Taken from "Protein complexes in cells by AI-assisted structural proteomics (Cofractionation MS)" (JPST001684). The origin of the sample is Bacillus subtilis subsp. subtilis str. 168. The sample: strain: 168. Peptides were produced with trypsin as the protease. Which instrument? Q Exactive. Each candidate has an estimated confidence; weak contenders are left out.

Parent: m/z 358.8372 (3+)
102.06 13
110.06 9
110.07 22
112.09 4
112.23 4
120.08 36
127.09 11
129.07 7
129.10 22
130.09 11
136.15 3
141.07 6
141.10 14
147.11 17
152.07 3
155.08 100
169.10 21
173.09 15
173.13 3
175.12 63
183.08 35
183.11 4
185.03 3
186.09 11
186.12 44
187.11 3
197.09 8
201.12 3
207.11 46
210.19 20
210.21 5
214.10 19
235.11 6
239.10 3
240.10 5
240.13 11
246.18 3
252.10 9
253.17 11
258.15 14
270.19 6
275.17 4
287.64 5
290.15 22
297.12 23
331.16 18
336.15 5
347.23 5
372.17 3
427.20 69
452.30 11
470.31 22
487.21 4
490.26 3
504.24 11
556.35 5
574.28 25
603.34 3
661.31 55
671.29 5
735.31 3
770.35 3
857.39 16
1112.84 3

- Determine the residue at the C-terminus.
  The residue is arginine (R).

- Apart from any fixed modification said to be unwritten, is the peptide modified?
  No modifications to list.

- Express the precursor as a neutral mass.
  Taking the proton mass 1.00728 off the m/z and then multiplying by 3 gives 1073.490 Da.

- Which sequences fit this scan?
  EANVSFHDR (confidence 0.99)

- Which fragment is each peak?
  175.12: y1+ | 290.15: y2+ | 427.20: y3+ | 214.10: y3++ | 574.28: y4+ | 287.64: y4++ | 661.31: y5+ | 331.16: y5++ | 857.39: y7-NH3+ | 183.08: b2-H2O+ | 297.12: b3-H2O+ | 102.06: a1+ | 173.09: a2+ | 169.10: internal VS-H2O | 186.09: internal AN | 187.11: internal VS | 207.11: internal SF-CO | 235.11: internal SF | 372.17: internal SFH | 110.07: Imm-H | 112.09: Imm-R-NH3 | 120.08: Imm-F

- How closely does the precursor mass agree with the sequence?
  Calculated m/z 358.8370 implies an error of +0.7 ppm.

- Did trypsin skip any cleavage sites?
  No site was missed.